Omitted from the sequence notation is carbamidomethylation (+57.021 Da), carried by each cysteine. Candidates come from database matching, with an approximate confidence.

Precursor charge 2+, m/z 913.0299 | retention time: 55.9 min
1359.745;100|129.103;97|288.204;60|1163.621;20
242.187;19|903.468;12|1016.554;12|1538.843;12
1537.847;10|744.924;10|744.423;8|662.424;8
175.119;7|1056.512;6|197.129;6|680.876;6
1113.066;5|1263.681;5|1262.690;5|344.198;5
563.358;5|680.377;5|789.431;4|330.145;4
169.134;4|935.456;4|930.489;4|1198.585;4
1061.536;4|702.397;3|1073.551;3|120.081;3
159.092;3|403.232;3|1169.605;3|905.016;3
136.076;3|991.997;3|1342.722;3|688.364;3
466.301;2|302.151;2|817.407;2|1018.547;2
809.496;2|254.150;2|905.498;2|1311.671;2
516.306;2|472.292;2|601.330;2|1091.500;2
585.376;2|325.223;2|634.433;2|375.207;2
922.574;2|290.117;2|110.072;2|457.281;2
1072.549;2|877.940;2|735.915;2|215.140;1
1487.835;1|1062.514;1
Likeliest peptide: [Gln->pyro-Glu]-QLLKPVFLNSWIDLR
Chance of being right: 99%
Mods: cyclisation to pyroglutamate on the N-terminus
Molecular formula: C88H137N21O21
Bonds covered: 11 of 14
Protein match: ERI1 exoribonuclease 2 (ERI2, A8K979)
Location: 169-183
Measured neutral mass: 1824.045 Da
Peak annotations: 120.081 imm(F) | 159.092 imm(W) | 175.119 y1 | 197.129 a2 | 242.187 internal LK | 288.204 y2 | 325.223 internal KPV | 344.198 internal PVF | 375.207 internal FLN | 403.232 y3 | 457.281 internal PVFL | 466.301 b4 | 472.292 internal KPVF | 563.358 b5 | 634.433 a6 | 662.424 b6 | 680.377 y11++ | 680.876 y11++ M+1 | 702.397 y5 | 735.915 y12-NH3++ | 744.423 y12++ | 744.924 y12++ M+1 | 789.431 y6 | 809.496 b7 | 903.468 y7 | 922.574 b8 | 1016.554 y8 | 1163.621 y9 | 1262.690 y10 | 1342.722 y11-NH3 | 1359.745 y11 | 1487.835 y12 | 1537.847 b13 | 1538.843 b13 M+1

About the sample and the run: The sample analysed here came from Homo sapiens. Proteins were proteolysed with trypsin. For these spectra the fragmentation method was HCD.